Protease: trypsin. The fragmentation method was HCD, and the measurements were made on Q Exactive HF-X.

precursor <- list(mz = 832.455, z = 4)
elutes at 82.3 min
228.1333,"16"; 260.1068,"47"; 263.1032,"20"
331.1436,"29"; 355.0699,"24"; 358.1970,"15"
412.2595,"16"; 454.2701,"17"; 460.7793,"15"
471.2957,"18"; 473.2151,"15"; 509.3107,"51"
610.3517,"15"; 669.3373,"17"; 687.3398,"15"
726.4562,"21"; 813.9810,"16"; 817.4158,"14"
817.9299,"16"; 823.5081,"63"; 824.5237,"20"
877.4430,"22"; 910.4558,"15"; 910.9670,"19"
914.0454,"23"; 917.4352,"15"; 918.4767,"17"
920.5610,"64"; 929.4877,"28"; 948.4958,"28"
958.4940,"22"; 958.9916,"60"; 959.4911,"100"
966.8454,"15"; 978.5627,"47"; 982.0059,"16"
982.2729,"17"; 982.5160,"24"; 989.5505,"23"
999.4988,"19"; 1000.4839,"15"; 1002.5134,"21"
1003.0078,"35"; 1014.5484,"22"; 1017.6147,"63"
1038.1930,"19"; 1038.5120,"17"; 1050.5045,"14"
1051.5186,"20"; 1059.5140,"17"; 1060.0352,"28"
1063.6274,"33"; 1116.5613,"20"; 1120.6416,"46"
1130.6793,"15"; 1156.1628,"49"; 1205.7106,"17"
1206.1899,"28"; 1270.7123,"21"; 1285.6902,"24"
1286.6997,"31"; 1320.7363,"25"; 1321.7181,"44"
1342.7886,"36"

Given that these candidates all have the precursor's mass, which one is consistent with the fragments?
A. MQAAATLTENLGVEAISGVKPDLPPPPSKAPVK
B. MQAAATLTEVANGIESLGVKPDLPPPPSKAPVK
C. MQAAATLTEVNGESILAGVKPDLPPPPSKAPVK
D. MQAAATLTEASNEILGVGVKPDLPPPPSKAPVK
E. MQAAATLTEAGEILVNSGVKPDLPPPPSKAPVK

Result: B, MQAAATLTEVANGIESLGVKPDLPPPPSKAPVK.

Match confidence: near certain
Matched peaks: b2 (260.1068), b3 (331.1436), y8(2+) (412.2595), int KPDL (454.2701), y9(2+) (460.7793), b5 (473.2151), y10(2+) (509.3107), b7-H2O (669.3373), b7 (687.3398), y7 (726.4562), y16(2+) (813.9810), y8 (823.5081), y18(2+) (914.0454), b9 (917.4352), y9 (920.5610), y19(2+) (978.5627), b10-NH3 (999.4988), y10 (1017.6147), y21(2+) (1063.6274), y22(2+) (1120.6416), y11 (1130.6793), y23(2+) (1156.1628), y24(2+) (1205.7106), y26(2+) (1320.7363), y13 (1342.7886)